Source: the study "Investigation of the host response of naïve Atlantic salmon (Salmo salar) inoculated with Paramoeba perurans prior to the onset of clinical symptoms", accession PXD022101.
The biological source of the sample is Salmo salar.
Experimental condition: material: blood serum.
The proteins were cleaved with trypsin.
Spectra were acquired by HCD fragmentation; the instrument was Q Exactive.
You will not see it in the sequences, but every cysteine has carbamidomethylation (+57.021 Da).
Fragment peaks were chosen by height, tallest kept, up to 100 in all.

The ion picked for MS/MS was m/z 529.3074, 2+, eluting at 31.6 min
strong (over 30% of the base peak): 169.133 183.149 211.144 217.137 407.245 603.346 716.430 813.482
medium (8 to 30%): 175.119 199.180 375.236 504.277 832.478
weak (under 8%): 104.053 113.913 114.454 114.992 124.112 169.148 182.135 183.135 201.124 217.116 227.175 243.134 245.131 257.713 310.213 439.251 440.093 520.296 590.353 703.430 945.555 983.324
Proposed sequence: LMPIVETVR
Certainty: 99%
Alternatives: nothing close
Mods: none
Formula: C47H84N12O13S
Mass error: +0.1 ppm
Share of listed intensity explained: 74%
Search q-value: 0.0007
Protein: Apolipoprotein A-I (APOA1, B5XBH3)
Organism: Salmo salar
Neutral mass: 1056.600 Da
Order not shown by the fragments: L1-M2, T7-V8
Identified fragments:
104.053: imm M
175.119: y1+
183.149: int(PI-CO)
201.124: int(TV)
211.144: int(PI)
217.137: a2+
245.131: b2+
310.213: int(PIV)
375.236: y3+
407.245: y7++
439.251: int(PIVE)
504.277: y4+
520.296: p-H2O++
603.346: y5+
716.430: y6+
813.482: y7+
Probably mixed in: IIELTTQLK (2+, m/z 529.83): b2+ 227.175, y5+ 590.353, y6+ 703.430, y7+ 832.478, y8+ 945.555